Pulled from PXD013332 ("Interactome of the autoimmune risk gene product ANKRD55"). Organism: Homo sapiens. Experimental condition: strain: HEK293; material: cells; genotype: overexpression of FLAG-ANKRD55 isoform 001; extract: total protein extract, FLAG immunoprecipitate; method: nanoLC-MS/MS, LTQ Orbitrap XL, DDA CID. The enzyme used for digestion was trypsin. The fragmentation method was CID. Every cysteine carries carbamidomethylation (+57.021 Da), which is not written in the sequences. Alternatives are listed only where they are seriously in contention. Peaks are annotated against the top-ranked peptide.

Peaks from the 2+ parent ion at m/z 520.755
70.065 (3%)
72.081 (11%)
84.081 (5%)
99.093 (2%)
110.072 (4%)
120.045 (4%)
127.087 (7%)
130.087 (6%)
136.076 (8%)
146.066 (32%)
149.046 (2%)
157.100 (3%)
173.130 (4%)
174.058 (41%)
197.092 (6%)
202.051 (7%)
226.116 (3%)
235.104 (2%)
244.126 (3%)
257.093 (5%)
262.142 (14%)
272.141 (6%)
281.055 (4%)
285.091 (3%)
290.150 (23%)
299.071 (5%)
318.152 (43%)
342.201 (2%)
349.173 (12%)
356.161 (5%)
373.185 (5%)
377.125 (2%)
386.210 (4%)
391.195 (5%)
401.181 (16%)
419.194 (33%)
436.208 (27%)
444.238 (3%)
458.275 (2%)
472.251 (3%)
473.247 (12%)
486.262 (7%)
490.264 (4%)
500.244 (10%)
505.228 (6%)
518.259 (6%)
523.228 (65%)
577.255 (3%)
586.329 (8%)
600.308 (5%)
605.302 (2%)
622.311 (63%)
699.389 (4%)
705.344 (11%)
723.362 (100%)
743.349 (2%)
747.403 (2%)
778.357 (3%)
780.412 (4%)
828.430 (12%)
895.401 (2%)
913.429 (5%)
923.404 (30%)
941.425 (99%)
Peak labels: 72.081 = imm V, 84.081 = imm K-NH3, 130.087 = y1-NH3, 244.126 = y2-H2O, 262.142 = y2, 290.150 = a2, 318.152 = b2, 349.173 = y3, 391.195 = a3, 401.181 = b3-H2O, 419.194 = b3, 436.208 = y4, 500.244 = b4-H2O, 505.228 = y5-H2O, 518.259 = b4, 523.228 = y5, 605.302 = b5, 622.311 = y6, 705.344 = y7-H2O, 723.362 = y7, 923.404 = y8-H2O, 941.425 = y8
ID: VW[Dioxidation]TVSSSDK
Assignment confidence: fairly high, 90%
Alternatives: none close
Elemental formula: C44H69N11O18
Calculated monoisotopic mass: 1039.4822 Da
Bonds covered: 7 of 8
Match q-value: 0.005
Protein: Ankyrin repeat domain-containing protein 55 (ANKRD55, Q3KP44)
Position in protein: 506-514
Protein's organism: Homo sapiens
Neutral mass: 1039.495 Da
Stretches of unproven order: D8-K9